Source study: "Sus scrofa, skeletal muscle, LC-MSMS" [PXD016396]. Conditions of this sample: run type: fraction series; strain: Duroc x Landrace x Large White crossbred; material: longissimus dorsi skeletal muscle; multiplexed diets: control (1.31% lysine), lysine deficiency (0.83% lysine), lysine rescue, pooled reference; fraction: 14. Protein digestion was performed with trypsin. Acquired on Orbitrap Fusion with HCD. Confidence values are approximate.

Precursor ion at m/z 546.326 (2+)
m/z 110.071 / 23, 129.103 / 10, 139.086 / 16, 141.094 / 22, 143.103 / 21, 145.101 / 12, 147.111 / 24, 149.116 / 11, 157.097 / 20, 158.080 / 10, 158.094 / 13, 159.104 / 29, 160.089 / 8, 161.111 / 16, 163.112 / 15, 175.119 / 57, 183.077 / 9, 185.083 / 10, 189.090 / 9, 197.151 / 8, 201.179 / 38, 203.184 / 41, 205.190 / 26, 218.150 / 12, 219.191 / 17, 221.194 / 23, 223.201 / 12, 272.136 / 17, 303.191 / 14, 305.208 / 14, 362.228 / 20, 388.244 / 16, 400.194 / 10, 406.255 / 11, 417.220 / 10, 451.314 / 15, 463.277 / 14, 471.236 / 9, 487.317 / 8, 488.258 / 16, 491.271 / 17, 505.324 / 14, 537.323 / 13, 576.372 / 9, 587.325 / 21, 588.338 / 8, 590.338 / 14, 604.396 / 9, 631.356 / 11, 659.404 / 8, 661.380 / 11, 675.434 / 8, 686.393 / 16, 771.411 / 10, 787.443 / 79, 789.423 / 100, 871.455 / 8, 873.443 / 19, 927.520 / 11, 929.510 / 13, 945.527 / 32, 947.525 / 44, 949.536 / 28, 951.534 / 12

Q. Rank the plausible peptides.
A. [iTRAQ8plex]-TVVAQNR
Reliability: 98%

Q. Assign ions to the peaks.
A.
y1 175.119
y5 587.325
y2-NH3 272.136
y6 686.393
y4 488.258
b2 505.324
p-H2O 2+ 537.323
y1-NH3 158.094
y3-NH3 400.194
y3 417.220
b3 604.396
y4-NH3 471.236
b2-H2O 487.317
b4 675.434

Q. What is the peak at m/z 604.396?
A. It is b3 at m/z 604.396: the first 3 residues (TVV), charge 1+.

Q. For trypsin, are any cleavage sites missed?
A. No.